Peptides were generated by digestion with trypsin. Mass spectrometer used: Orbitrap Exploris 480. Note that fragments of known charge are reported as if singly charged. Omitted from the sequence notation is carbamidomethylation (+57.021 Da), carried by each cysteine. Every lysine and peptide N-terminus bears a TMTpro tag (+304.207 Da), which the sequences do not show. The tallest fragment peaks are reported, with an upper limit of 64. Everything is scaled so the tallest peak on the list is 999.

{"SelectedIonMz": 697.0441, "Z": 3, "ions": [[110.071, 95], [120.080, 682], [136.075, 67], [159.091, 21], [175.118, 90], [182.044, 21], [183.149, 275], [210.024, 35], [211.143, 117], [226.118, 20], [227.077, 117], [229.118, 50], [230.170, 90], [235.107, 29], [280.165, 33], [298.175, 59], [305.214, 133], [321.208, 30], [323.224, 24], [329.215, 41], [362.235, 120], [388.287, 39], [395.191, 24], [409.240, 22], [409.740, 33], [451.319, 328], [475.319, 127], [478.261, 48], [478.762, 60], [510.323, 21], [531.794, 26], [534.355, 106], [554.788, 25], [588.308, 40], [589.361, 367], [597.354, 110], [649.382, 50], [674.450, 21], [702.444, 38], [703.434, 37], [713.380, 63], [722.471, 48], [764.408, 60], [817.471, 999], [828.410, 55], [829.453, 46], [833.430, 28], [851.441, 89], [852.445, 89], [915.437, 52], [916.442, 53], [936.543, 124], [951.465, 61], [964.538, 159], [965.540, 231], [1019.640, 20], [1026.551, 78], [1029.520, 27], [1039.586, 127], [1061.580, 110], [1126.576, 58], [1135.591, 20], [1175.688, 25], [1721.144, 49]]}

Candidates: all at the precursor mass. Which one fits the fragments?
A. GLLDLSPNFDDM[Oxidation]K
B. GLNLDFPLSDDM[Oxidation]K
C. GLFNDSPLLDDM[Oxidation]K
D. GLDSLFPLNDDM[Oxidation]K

(B)

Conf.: 99%
Fragment assignments: 817.471: b5 | 120.080: immonium F | 589.361: b3 | 451.319: y1 | 183.149: PL-CO internal | 964.538: b6 | 305.214: tag ion | 475.319: b2 | 936.543: a6 | 362.235: b1 | 211.143: PL internal | 1061.580: y7-CH4SO | 534.355: y2-CH4SO | 852.445: y5-CH4SO isotope | 851.441: y5-CH4SO | 713.380: y3 | 764.408: y4-CH4SO | 298.175: PLS internal | 828.410: y4 | 916.442: y5 isotope | 915.437: y5 | 649.382: y3-CH4SO | 229.118: LD internal | 702.444: b4 | 280.165: PLS-H2O internal | 674.450: a4